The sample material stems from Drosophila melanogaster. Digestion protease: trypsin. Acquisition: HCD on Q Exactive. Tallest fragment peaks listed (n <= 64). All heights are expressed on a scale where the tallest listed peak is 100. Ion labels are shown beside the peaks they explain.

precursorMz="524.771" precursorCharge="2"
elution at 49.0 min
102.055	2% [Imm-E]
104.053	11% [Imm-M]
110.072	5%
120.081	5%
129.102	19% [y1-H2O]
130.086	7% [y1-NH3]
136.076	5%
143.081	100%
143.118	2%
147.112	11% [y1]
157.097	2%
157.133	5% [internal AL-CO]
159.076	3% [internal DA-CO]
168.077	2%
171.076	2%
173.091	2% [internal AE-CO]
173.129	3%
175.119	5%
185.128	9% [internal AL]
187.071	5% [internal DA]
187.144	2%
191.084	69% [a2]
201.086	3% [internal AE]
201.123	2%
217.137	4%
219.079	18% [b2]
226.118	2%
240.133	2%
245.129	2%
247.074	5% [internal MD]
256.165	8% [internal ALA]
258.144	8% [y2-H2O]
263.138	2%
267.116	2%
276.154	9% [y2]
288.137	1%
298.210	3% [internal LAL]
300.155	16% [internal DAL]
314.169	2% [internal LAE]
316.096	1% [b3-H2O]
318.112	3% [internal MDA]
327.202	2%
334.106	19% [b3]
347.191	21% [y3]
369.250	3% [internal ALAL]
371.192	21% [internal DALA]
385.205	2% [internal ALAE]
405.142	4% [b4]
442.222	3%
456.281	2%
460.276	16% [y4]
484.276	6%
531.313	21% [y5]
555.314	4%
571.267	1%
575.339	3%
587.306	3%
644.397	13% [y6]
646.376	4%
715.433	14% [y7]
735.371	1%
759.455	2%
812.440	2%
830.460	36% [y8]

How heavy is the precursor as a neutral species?
1047.527 Da; that is (m/z − 1.00728) times 2.

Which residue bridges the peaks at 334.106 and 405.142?
It works out to 71.036, which fits alanine (A) (residue mass 71.037).

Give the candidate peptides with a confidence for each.
SMDALALAEK, 99%

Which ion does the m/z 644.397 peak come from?
m/z 644.397 is y6: the last 6 residues (LALAEK), charge 1+.